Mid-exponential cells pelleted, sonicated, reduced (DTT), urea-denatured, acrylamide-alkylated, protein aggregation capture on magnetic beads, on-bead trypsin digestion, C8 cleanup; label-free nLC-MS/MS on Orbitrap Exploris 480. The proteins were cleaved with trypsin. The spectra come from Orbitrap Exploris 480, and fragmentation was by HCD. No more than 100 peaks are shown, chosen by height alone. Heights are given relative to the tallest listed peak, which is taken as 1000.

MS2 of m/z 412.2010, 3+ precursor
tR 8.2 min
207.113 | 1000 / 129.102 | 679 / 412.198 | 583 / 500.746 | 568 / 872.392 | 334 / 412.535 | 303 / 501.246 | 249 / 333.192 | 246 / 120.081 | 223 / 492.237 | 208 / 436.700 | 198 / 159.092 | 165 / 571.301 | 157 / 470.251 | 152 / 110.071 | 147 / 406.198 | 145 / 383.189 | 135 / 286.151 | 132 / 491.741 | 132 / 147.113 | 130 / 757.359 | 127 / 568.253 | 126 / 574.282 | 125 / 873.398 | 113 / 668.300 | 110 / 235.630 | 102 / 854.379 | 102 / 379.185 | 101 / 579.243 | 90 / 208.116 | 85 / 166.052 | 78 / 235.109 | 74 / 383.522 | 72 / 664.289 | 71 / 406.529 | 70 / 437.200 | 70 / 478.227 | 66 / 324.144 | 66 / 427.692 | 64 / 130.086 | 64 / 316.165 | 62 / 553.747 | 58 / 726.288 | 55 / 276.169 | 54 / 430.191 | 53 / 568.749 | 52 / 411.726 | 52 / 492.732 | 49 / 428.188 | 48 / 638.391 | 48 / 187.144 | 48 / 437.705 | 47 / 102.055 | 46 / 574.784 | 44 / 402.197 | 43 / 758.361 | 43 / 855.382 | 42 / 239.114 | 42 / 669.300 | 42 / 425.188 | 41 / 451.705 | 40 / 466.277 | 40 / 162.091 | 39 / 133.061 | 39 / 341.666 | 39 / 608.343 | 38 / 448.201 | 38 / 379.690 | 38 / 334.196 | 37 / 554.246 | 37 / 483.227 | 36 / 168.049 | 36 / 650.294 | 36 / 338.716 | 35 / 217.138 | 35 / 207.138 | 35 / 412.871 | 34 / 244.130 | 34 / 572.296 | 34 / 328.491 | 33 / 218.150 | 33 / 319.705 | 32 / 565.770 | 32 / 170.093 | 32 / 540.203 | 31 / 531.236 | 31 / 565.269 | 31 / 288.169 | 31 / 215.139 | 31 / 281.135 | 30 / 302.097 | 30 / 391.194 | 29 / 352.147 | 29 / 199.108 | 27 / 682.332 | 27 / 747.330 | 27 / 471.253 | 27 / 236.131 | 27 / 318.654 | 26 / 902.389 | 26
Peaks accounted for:
207.113,a2
129.102,y1-H2O
412.198,parent^3
500.746,y8^2
872.392,y7
412.535,parent^3 isotope
501.246,y8^2 isotope
333.192,y2
120.081,immonium F
492.237,y8-NH3^2
436.700,y7^2
159.092,immonium W
571.301,y4
470.251,y3
110.071,immonium H
406.198,parent-H2O^3
383.189,y9^3
286.151,y4^2
491.741,y8-H2O^2
147.113,y1
757.359,y6
574.282,y9^2
873.398,y7 isotope
235.630,y3^2
854.379,y7-H2O
379.185,y6^2
208.116,a2 isotope
235.109,b2
383.522,y9^3 isotope
664.289,b6
406.529,parent-H2O^3 isotope
437.200,y7^2 isotope
478.227,b4
324.144,int. HW
427.692,y7-H2O^2
130.086,y1-NH3
316.165,y2-NH3
276.169,int. FK
430.191,int. KDGE
428.188,y7-NH3^2
437.705,y7^2 2nd isotope
102.055,immonium E
574.784,y9^2 isotope
758.361,y6 isotope
855.382,y7-H2O isotope
239.114,int. TH
451.705,b8^2
341.666,y5-H2O^2
379.690,y6^2 isotope
334.196,y2 isotope
412.871,parent^3 2nd isotope
244.130,int. KD
565.770,y9-NH3^2
565.269,y9-H2O^2
302.097,int. DGE
682.332,y5-H2O
747.330,b7-H2O
471.253,y3 isotope
236.131,y3^2 isotope
902.389,b8
Rank 1: SFKDGETHWK [0.99]
Modified residues: none; Elemental formula: C56H79N15O17; Intensity explained: 82%; Backbone bonds with an ion: 8 of 9; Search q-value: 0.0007; From protein: Dissimilatory sulfite reductase alpha subunit (SAMN02745219_00872, A0A1M6D9M2); Position in protein: 91-100; Observed mass: 1233.581 Da; Termini: one end was not made by the enzyme; Order not shown by the fragments: G5-E6